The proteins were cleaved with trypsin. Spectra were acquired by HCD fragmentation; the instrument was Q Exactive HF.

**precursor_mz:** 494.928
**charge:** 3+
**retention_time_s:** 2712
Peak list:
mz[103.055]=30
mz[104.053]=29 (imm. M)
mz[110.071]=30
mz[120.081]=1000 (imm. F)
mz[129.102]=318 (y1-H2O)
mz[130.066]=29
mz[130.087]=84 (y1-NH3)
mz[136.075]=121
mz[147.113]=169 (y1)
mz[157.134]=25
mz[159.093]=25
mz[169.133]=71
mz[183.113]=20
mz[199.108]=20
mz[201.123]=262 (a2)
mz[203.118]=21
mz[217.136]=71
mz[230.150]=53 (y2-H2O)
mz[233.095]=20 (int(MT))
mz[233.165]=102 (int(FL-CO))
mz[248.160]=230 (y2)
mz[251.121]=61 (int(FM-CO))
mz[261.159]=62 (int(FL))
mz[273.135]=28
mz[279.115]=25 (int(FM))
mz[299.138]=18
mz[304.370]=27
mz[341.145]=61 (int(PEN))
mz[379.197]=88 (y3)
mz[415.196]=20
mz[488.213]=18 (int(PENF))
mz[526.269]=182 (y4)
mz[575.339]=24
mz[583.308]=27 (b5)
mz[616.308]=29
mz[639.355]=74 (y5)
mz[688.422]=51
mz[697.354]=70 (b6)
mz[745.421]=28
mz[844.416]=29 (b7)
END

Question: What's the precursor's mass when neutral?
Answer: 1481.762 Da, obtained as 3 × (m/z − 1.00728).

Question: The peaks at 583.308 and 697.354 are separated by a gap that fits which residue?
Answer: The spacing comes out at 114.046. That corresponds to asparagine (N), residue mass 114.043.

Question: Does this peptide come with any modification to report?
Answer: None to report.

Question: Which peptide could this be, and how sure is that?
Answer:
* DLKPENFLFMTK, near certain

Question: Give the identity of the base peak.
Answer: m/z 120.081 is due to imm. F, that is, the immonium ion of phenylalanine.

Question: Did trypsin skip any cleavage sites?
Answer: No missed cleavages.

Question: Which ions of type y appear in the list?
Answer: y1, y2, y3, y4 and y5.